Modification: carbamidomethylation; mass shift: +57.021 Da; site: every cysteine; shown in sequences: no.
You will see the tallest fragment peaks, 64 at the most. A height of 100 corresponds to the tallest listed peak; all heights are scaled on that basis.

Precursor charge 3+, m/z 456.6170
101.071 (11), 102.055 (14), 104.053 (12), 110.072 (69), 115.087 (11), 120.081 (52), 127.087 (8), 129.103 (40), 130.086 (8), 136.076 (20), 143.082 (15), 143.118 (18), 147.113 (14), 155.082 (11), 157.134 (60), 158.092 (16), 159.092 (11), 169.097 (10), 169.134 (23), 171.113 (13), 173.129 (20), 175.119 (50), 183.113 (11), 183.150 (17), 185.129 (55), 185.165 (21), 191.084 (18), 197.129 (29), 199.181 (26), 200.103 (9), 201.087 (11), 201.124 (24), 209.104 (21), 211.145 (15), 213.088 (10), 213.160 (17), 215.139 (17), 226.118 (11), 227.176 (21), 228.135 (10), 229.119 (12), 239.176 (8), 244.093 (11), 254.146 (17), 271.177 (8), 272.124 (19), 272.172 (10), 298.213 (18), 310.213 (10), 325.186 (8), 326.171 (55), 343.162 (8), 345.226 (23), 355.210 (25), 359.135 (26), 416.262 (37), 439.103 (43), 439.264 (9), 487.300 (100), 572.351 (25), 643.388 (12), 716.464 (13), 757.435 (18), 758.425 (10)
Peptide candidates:
#1 ALLLTVNGVAAGLR | near certain, 99%
PTMs: none
Elemental formula: C61H110N18O17
Calculated mass: 1366.8296 Da
From protein: Phosphoenolpyruvate carboxylase (ppc, A0ABY3Z4W4)
Taxon: Streptomyces rimosus
Observed mass: 1366.829 Da
Residues whose order the peaks leave open: A1-L2, L4-V6, G8-V9, G12-L13
Interpreted peaks:
157.134  a2
158.092  y1-NH3
175.119  y1
185.129  b2
200.103  internal AAG
228.135  internal GVA
271.177  y2-NH3
298.213  b3
345.226  y3
416.262  y4
487.300  y5
643.388  y7
757.435  y8

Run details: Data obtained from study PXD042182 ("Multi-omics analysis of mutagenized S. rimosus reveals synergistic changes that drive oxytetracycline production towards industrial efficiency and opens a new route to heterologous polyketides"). Sample source (organism): Streptomyces rimosus subsp. rimosus. Sample conditions: material: cells. The digest was prepared with trypsin. Run on Q Exactive HF. Fragments with a clear isotope pattern were recalculated as singly charged ions.